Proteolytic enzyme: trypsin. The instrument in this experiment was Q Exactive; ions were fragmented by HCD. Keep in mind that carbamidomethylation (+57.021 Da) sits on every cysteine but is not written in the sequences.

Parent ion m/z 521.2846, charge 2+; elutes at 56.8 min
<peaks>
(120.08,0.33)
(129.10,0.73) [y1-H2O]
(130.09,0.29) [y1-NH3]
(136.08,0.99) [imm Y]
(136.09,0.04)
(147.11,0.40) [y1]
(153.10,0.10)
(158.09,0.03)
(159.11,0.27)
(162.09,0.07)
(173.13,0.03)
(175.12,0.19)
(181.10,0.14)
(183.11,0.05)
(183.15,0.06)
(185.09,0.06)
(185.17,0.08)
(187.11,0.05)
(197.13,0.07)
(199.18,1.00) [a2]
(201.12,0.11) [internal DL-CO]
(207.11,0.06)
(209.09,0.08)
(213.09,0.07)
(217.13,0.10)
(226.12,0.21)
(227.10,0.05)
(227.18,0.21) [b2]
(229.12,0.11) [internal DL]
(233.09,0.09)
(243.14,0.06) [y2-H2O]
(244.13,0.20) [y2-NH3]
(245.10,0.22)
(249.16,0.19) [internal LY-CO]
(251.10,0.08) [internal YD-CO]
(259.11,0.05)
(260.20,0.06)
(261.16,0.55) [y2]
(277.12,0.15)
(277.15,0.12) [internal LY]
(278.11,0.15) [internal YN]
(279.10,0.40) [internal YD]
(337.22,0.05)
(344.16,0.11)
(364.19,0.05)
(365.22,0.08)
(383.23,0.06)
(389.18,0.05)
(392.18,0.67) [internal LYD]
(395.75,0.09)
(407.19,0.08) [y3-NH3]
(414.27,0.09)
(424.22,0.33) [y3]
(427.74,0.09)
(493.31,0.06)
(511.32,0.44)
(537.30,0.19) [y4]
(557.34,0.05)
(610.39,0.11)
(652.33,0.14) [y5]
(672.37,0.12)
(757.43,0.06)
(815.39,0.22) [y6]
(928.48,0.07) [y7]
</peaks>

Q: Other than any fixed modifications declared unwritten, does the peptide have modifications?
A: None to report.

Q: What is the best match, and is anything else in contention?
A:
  ILYDLYNK (confident, 99%)

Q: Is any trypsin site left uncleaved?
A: There are none.

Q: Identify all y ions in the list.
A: y1, y2, y3, y4, y5, y6 and y7.